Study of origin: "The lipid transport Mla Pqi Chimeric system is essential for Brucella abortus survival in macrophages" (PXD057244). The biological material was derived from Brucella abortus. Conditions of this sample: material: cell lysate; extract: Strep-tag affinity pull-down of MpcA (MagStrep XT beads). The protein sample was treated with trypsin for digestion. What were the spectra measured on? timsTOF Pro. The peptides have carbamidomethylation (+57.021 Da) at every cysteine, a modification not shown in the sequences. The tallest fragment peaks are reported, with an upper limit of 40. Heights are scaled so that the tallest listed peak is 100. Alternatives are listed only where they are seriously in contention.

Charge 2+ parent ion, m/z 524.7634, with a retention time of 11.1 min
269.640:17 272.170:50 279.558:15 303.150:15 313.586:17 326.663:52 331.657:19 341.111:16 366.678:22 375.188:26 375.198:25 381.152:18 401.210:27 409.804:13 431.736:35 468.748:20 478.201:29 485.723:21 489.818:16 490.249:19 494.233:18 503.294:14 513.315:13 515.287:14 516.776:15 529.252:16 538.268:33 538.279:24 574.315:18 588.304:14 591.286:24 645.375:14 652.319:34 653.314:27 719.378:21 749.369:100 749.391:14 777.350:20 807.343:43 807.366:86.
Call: ADLPNHEPR
Certainty: high
Elemental formula: C44H69N15O15 | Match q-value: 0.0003 | Neutral mass: 1047.512 Da | Order not fixed by the main ion series: A1-D2, P8-R9
Peaks accounted for: 269.64 is y4++, 272.17 is y2, 326.66 is y5++, 366.68 is y6-NH3++, 375.19 is y6++, 381.15 is internal-NHE, 401.21 is y3, 431.74 is y7++, 478.20 is internal-PNHE, 494.23 is b5-NH3, 538.27 is y4, 652.32 is y5, 749.37 is y6, 777.35 is b7